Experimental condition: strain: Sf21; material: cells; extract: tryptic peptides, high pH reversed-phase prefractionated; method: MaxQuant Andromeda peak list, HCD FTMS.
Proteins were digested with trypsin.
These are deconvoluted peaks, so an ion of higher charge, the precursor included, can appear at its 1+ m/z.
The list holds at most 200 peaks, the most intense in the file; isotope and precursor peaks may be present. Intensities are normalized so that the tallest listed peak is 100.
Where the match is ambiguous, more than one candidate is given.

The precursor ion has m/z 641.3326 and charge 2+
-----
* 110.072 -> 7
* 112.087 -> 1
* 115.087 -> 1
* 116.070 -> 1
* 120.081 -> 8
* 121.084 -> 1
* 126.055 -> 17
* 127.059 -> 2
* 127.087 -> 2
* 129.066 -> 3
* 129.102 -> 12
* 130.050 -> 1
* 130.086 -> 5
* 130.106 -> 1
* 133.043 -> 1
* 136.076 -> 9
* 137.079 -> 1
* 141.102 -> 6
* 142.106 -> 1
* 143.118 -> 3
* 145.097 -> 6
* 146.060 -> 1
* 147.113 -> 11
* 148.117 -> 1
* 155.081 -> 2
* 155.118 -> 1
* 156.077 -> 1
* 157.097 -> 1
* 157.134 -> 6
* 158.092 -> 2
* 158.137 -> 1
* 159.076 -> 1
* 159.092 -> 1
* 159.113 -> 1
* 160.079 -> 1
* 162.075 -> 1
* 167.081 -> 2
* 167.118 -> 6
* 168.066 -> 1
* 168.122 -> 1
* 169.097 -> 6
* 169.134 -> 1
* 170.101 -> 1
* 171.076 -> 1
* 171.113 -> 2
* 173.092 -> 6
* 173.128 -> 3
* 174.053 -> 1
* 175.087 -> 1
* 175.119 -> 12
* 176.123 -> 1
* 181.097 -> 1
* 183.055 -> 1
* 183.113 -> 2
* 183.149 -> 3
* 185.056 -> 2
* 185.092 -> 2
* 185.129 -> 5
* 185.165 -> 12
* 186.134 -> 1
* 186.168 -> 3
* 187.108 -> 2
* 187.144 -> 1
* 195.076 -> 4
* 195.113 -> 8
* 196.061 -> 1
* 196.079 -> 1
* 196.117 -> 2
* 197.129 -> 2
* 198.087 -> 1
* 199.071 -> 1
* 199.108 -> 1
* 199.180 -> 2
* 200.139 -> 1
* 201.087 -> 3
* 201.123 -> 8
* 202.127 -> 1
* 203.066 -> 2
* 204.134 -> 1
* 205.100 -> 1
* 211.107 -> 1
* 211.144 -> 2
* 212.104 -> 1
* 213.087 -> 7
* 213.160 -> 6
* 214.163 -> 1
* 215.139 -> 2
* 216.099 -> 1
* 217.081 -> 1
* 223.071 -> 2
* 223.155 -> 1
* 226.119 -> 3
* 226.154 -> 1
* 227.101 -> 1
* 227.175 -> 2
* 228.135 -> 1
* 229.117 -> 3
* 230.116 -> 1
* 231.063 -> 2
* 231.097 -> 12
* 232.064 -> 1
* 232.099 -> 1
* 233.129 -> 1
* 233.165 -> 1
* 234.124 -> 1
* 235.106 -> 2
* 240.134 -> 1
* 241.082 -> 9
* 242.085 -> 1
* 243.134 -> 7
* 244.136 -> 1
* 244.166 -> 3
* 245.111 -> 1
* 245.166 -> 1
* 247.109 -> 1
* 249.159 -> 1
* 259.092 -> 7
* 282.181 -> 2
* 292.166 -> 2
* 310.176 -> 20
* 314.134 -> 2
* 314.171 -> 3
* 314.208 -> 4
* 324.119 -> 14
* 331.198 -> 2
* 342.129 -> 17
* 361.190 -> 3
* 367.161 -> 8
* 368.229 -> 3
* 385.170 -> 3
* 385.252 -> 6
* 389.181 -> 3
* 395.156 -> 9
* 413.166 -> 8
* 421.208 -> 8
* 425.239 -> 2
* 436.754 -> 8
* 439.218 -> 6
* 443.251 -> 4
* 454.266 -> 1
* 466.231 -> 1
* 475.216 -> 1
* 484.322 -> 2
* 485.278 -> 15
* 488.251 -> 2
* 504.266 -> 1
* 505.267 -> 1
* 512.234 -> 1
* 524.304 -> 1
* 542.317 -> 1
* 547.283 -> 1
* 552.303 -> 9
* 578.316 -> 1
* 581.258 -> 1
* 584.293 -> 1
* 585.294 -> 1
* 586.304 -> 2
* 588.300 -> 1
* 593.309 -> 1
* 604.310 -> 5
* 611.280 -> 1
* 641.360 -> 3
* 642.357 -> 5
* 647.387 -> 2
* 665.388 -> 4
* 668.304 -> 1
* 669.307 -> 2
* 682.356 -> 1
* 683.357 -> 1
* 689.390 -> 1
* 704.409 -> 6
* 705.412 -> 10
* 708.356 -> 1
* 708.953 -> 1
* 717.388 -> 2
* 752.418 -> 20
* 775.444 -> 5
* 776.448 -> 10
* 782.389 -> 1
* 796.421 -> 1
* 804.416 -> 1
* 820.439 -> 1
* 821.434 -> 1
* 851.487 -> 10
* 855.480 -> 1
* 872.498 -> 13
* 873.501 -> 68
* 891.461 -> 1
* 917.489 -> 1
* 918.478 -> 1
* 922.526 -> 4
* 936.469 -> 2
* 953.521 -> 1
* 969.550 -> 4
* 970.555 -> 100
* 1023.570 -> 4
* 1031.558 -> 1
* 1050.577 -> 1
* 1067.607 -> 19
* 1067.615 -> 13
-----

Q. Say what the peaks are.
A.
- 129.102: y1-H2O
- 130.086: y1-NH3
- 130.106: y1-H2O 13C
- 136.076: Imm-Y
- 137.079: Imm-Y 13C
- 147.113: y1
- 148.117: y1 13C
- 231.097: a2
- 232.099: a2 13C
- 241.082: b2-H2O
- 242.085: b2-H2O 13C
- 259.092: b2
- 292.166: y2-H2O
- 310.176: y2
- 314.208: int(SIL)
- 342.129: b3-H2O
- 413.166: b4-H2O
- 421.208: y3-H2O
- 439.218: y3
- 443.251: int(SILE)
- 512.234: b5-H2O
- 552.303: y4
- 665.388: y5
- 752.418: y6
- 851.487: y7
- 922.526: y8
- 1023.570: y9

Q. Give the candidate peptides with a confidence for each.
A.
#1 EETAVSILEYK [99%]

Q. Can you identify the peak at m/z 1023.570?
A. The ion at m/z 1023.570 is y9, corresponding to the last 9 residues (TAVSILEYK), charge 1+.

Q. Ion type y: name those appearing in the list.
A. y1, y2, y3, y4, y5, y6, y7, y8 and y9.